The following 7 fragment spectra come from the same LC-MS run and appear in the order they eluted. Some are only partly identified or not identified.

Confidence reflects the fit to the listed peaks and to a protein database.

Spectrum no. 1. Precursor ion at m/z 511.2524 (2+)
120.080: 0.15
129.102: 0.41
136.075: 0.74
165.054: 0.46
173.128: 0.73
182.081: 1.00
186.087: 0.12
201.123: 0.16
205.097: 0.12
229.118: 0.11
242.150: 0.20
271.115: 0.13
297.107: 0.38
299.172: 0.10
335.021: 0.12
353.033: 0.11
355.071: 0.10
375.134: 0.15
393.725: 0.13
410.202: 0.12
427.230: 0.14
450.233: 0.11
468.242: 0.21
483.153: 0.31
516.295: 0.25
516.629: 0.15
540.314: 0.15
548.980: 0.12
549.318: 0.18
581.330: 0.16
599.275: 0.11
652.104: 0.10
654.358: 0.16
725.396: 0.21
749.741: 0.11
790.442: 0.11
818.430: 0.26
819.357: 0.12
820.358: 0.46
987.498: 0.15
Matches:
* IQQGLNADY [98%]
Fragment assignments:
ion	m/z
imm(Y)	136.075
y1	182.081
b2	242.150
y2	297.107
int. QGL	299.172
b4-17	410.202
b4	427.230
b5	540.314
b6	654.358
b7	725.396

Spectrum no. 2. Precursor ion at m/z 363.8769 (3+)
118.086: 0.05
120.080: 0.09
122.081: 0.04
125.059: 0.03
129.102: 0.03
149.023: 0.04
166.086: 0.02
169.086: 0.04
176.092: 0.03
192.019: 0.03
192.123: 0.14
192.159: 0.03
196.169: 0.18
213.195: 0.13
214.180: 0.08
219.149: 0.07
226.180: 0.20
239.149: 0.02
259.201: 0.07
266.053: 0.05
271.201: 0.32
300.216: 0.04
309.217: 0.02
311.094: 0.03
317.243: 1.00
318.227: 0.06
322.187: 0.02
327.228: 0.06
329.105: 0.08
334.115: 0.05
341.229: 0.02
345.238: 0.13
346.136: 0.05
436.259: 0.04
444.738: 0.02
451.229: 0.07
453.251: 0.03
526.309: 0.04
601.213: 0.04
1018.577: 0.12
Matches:
* ALRANIERF [90%]
Fragment assignments:
ion	m/z
imm(F)	120.080
y1	166.086
y2	322.187
b3	341.229
y7-17(2+)	444.738
y3	451.229
y7(2+)	453.251
b5	526.309
y8	1018.577

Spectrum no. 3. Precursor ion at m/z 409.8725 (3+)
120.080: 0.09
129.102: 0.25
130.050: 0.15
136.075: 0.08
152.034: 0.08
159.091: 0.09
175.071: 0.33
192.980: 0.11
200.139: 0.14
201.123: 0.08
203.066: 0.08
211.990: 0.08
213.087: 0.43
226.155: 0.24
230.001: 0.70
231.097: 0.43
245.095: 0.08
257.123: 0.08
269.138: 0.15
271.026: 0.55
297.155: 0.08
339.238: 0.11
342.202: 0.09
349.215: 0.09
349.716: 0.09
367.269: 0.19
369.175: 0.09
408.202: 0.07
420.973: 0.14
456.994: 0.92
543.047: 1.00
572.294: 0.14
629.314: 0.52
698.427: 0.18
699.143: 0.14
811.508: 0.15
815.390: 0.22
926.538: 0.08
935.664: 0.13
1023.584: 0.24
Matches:
* GQNLWGPHRY [90%]
Fragment assignments:
ion	m/z
imm(Y)	136.075
imm(W)	159.091
y6(2+)	408.202
y4	572.294
y5	629.314
y6	815.390

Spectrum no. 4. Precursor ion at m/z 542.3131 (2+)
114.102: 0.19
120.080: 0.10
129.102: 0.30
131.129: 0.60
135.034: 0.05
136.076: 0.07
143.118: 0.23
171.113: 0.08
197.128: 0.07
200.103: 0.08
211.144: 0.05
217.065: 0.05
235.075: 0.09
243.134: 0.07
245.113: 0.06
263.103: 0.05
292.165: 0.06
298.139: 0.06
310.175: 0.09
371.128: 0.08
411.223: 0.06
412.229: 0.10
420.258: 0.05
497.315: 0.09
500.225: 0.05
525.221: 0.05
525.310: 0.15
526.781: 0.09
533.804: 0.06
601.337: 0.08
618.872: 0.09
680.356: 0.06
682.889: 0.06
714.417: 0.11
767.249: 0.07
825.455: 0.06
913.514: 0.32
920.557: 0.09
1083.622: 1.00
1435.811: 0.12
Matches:
* GLAQLYKKY [80%]
* GLAQIYKKY [20%]
These differ only by I and L, which have the same mass.
Fragment assignments for the leading candidate:
ion	m/z
imm(Y)	136.076
a2	143.118
b2	171.113
y2-18	292.165
y2	310.175
y3-18	420.258
parent-17(2+)	533.804
y4	601.337
y5	714.417
y6-17	825.455
y7	913.514
parent	1083.622

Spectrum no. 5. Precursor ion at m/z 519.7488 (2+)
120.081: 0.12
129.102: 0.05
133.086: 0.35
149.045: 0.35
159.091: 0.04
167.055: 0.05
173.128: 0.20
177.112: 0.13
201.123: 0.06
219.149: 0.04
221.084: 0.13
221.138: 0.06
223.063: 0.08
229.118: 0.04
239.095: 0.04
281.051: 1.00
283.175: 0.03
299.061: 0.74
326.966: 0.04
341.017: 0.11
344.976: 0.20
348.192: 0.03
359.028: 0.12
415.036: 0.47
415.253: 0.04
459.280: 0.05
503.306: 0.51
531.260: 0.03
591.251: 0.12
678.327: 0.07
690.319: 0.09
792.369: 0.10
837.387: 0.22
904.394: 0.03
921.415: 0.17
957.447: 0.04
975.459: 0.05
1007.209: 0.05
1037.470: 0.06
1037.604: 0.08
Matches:
* KSWEFNEV [50%]
* KLCEGFNEV [30%]
More than one sequence is compatible with the scan.
Fragment assignments for the leading candidate:
ion	m/z
imm(F)	120.081
imm(W)	159.091
y2-18	229.118
b4	531.260
b5	678.327
b6	792.369
b7-17	904.394
b7	921.415
Probably mixed in: SLFVSNHAY (2+, m/z 519.26): b2 201.123, b3 348.192, y5 591.251, y6 690.319, y7 837.387

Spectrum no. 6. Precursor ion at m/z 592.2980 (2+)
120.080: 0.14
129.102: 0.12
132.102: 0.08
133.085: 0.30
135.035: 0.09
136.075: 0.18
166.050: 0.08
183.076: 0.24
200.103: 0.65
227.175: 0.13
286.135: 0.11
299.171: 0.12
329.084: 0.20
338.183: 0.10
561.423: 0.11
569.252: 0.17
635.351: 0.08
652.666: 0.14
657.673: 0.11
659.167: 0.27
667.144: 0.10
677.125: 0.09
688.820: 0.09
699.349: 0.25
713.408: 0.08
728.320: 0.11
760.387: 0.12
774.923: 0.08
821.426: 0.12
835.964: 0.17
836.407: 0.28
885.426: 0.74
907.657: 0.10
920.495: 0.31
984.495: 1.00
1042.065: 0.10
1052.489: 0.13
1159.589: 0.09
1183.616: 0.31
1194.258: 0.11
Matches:
* AQVWM[Oxidation]ITRY [98%]
Fragment assignments:
ion	m/z
imm(Y)	136.075
b2-17	183.076
b2	200.103
b3	299.171
y2	338.183
y5-64	635.351
y5	699.349
y6-64	821.426
y6	885.426
y7-64	920.495
y7	984.495

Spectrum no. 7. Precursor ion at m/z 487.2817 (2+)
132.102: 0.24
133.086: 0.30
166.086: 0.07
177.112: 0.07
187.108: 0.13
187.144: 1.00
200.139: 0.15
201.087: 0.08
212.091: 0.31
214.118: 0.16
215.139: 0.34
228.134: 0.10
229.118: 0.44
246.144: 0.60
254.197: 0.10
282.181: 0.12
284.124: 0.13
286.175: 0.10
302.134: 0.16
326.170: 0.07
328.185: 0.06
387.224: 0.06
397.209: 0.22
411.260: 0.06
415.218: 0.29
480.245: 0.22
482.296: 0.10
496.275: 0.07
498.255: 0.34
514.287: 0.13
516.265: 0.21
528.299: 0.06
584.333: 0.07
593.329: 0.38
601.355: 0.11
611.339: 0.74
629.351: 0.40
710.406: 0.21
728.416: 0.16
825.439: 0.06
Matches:
* TLAETLVNL [99%]
Fragment assignments:
ion	m/z
y1	132.102
a2	187.144
int. AE	201.087
int. VN	214.118
b2	215.139
y2-18	228.134
y2-17	229.118
y2	246.144
int. AET-18	284.124
b3	286.175
int. AET	302.134
y3-17	328.185
a4	387.224
b4-18	397.209
b4	415.218
b5-18	498.255
b5	516.265
a6	601.355
b6-18	611.339
b6	629.351
b7-18	710.406
b7	728.416
b8-17	825.439

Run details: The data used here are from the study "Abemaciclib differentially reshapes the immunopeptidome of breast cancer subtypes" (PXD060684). Material from Homo sapiens was analysed. Recorded for this sample: strain: CAMA-1; material: cell line; health: breast adenocarcinoma (HR+); treatment: abemaciclib. The samples were not digested with a protease. Data acquired on LTQ FT.